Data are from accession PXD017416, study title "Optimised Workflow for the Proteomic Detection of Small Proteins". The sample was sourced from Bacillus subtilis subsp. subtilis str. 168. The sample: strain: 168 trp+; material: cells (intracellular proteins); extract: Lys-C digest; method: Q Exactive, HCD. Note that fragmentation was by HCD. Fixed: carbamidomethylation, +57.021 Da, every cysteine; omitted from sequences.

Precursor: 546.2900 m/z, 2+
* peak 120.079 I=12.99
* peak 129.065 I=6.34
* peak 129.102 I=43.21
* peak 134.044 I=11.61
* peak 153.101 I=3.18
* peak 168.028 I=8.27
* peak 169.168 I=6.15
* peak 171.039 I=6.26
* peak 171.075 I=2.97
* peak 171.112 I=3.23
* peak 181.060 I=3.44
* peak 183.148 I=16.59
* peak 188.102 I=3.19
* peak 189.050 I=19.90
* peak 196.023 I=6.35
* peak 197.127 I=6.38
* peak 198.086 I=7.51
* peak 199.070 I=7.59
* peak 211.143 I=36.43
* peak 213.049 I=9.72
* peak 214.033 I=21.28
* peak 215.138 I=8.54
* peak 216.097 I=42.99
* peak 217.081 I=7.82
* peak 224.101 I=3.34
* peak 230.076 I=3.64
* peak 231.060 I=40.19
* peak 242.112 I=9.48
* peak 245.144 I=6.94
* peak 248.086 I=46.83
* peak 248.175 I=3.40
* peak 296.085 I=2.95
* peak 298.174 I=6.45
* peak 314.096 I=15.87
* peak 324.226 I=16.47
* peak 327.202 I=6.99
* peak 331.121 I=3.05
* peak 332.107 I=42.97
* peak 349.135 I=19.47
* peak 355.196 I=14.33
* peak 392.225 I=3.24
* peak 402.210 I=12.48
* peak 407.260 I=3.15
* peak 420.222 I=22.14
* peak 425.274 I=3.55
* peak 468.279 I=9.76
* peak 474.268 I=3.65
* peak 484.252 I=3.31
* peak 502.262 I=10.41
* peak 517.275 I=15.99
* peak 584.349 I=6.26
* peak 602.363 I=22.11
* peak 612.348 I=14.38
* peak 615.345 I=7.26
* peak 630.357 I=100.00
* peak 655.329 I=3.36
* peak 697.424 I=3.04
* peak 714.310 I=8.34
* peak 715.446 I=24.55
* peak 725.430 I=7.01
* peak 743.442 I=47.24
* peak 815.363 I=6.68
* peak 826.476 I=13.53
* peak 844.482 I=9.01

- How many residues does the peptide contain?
  The peptide has 10 residues.

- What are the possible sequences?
  KFGSPLITND
Match probability: 99%
Could also be: none found

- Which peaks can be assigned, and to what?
  y1+ at 134.044, y2+ at 248.086, y3+ at 349.135, b4+ at 420.222, b5+ at 517.275, b6+ at 630.357, b7+ at 743.442, b8+ at 844.482, y2-H2O+ at 230.076, y2-NH3+ at 231.060, y3-H2O+ at 331.121, y3-NH3+ at 332.107, y6-NH3+ at 655.329, b4-H2O+ at 402.210, b6-H2O+ at 612.348, b7-H2O+ at 725.430, b8-H2O+ at 826.476, a2+ at 248.175, a4+ at 392.225, a6+ at 602.363, a7+ at 715.446, PL-CO internal at 183.148, TN-CO internal at 188.102, IT-H2O internal at 197.127, TN-H2O internal at 198.086, PL internal at 211.143, IT internal at 215.138, TN internal at 216.097, GSP-H2O internal at 224.101, GSP internal at 242.112, SPL internal at 298.174, PLI internal at 324.226, GSPL internal at 355.196, PLIT internal at 425.274, imm F at 120.079

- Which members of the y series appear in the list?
  y1, y2 and y3.

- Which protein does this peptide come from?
  Chaperonin GroEL (groEL, P28598), residues 42 to 51.